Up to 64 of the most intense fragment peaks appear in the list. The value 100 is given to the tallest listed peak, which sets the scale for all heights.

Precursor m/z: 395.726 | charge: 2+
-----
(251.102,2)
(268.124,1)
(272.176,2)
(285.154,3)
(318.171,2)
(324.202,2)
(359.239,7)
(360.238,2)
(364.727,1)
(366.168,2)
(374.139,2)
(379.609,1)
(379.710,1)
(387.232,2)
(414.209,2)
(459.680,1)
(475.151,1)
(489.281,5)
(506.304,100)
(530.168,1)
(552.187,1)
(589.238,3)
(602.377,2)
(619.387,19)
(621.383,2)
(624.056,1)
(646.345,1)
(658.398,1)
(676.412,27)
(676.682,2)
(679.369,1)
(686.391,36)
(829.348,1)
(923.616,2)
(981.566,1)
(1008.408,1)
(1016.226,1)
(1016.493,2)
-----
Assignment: NGIFALR
Posterior probability: 98%
Mods: none | Elemental formula: C36H59N11O9 | Calculated mass: 789.4497 Da | Protein: T-complex protein 1 subunit zeta (PDIGIT_LOCUS11631, A0A9W4UP18) | Position in protein: 243-249 | Precursor neutral mass: 789.437 Da | Residues the ladder does not order: A5-R7
Explained peaks: 268.124 [b3-NH3] | 285.154 [b3] | 359.239 [y3] | 414.209 [b4-H2O] | 489.281 [y4-NH3] | 506.304 [y4] | 619.387 [y5] | 676.412 [y6]

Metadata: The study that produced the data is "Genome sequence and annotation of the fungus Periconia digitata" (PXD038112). The sample comes from Periconia digitata. Experimental condition: strain: Y3 (CNCM I-4278); material: mycelium. The enzyme used for digestion was trypsin. MS used: timsTOF Pro.